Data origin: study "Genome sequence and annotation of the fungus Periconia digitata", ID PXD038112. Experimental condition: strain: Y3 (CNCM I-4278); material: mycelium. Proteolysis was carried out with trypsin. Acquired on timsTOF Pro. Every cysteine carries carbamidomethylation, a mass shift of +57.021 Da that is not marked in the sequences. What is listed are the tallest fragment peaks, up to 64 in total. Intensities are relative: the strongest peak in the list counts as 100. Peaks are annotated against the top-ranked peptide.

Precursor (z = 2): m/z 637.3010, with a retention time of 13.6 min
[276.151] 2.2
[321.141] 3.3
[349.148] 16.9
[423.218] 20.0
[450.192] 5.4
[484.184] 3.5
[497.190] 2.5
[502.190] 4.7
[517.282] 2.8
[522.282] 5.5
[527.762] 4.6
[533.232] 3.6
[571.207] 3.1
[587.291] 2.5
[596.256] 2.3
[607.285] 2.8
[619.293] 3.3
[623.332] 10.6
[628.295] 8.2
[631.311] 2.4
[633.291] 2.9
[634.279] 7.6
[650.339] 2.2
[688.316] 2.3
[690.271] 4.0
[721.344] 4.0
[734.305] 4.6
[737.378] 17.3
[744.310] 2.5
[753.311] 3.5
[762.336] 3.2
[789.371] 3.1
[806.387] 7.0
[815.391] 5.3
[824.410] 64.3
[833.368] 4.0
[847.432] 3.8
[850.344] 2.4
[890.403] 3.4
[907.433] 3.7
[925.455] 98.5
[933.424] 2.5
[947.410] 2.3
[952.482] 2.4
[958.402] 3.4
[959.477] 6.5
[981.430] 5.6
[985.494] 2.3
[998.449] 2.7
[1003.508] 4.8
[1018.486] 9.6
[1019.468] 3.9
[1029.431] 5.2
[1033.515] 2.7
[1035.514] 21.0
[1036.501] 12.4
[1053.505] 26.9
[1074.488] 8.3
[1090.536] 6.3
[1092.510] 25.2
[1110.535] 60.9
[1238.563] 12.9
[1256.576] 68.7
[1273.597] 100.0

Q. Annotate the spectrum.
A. y2 (276.15), b3 (349.15), y3 (423.22), b4 (450.19), y4 (522.28), y5 (623.33), prec-H2O 2+ (628.30), b7-H2O (734.31), y6 (737.38), y7-H2O (806.39), y7 (824.41), b8-H2O (833.37), y8-H2O (907.43), y8 (925.46), b9-NH3 (981.43), b9 (998.45), y9-H2O (1035.51), y9-NH3 (1036.50), y9 (1053.51), y10-H2O (1092.51), y10 (1110.54), prec (1273.60)

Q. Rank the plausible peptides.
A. YGQTSNTVFEK, 99%